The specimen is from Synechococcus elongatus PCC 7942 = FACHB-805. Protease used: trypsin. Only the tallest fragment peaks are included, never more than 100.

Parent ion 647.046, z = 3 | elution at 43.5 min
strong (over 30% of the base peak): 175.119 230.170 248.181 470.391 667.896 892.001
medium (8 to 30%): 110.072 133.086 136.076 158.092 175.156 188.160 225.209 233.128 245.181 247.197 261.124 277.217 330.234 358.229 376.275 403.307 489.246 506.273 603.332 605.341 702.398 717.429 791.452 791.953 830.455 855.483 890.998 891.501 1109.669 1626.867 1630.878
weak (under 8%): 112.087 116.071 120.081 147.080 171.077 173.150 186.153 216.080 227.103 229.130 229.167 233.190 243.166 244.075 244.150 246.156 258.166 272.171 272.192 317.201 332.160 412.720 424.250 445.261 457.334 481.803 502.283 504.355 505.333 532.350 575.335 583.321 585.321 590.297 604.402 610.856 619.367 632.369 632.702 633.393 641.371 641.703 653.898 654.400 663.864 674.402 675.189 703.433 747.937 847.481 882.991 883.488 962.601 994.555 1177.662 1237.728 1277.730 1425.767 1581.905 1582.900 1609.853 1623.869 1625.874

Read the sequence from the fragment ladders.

Precursor: m/z 647.046; charge: 3+; neutral mass: 1938.116 Da.

y series, read from the C-terminus, beginning at water plus a proton (19.018):
y1 175.119: +156.101 = R
y2 246.156: +71.037 = A
y4 506.273: +260.117 = possibly L/I + M(+15.99), or P + Y (order not shown)
y5 605.341: +99.068 = V
y6 962.601: +357.260 = K(+229.16)
y7 1109.669: +147.068 = F
y8 1237.728: +128.059 = Q
y ion 1581.905: +344.177 = an open gap
Subtract the last y ion from the whole peptide (MH+): 357.22 = Q with the terminal +229.16

b series | from N-terminus | start H+ (1.007):
b1 358.229: +357.222 = Q with the terminal +229.16
b2 445.261: +87.032 = S
b3 502.283: +57.022 = G
b4 603.332: +101.049 = T
b5 702.398: +99.066 = V
b6 830.455: +128.057 = Q

From these steps alone: [TMT6plex]-QSGTVQFK[TMT6plex]V[260.117 Da]AR.

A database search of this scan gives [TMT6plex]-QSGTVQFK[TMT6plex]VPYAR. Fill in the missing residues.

PY weighs 260.116, for the gap of 260.117.
The peptide's calculated mass is 1938.109 Da.

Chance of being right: 0.99
Interpreted peaks:
- whole tag, 230.170
- y1, 175.119
- b8 2+, 667.896
- y4, 506.273
- b9 2+, 717.429
- b4, 603.332
- b1, 358.229
- y12 2+ iso1, 791.953
- y12 2+, 791.452
- a1, 330.234
- y4-NH3, 489.246
- b5, 702.398
- y5, 605.341
- immonium Y, 136.076
- b6, 830.455
- y7, 1109.669
- y1-NH3, 158.092
- immonium F, 120.081
- y6, 962.601
- precursor-NH3 3+ iso1, 641.703
- b11 2+, 847.481
- b2, 445.261
- y8, 1237.728
- y2, 246.156
- b3, 502.283
- b4-H2O, 585.321
- internal PYA, 332.160
- immonium R-NH3, 112.087
- y8 2+, 619.367
- precursor-NH3 3+, 641.371
- y12 iso1, 1582.900
- y11 2+, 747.937
- y8-NH3 2+, 610.856
- internal QFK[TMT6plex], 633.393
- internal FK[TMT6plex]V, 604.402
- y12, 1581.905
- y2-NH3, 229.130
- y6 2+, 481.803
- a5, 674.402
- a4, 575.335